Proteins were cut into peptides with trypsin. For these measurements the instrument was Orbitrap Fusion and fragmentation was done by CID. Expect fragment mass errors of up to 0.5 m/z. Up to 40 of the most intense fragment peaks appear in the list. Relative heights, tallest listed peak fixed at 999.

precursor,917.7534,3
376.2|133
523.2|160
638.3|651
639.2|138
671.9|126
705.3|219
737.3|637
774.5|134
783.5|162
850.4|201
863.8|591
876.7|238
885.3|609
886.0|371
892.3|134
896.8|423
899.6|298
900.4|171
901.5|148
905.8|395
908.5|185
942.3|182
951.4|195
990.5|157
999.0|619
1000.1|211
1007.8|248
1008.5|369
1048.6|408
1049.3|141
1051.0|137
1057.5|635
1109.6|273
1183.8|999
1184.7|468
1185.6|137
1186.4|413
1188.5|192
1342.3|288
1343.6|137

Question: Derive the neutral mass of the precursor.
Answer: Multiplying (m/z − 1.00728) by 3 gives a neutral mass of 2750.238 Da.

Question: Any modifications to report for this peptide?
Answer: Yes, the following: carbamidomethylation on C6, oxidation on M21 and a TMT 6/10/11-plex tag on K22.

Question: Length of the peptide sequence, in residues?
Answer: Residue count: 22.

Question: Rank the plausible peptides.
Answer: HTQENC[Carbamidomethyl]ETWGVNGETGTLVDM[Oxidation]K[TMT6plex]
Confidence in the match: confident
Alternatives: none

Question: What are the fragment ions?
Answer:
376.2,y1
523.2,y2
638.3,y3
639.2,y3 M+1
671.9,b11^2+
705.3,y11^2+
737.3,y4
774.5,y13-H2O^2+
783.5,y13^2+
850.4,y5
876.7,y14^2+
892.3,b16-NH3^2+ or b16-H2O^2+
942.3,b17-H2O^2+
951.4,y6
990.5,y7-H2O
999.0,b18-H2O^2+
1007.8,b18^2+
1008.5,y7
1057.5,b19^2+
1109.6,y8
1186.4,b9
1188.5,b21^2+
1342.3,b11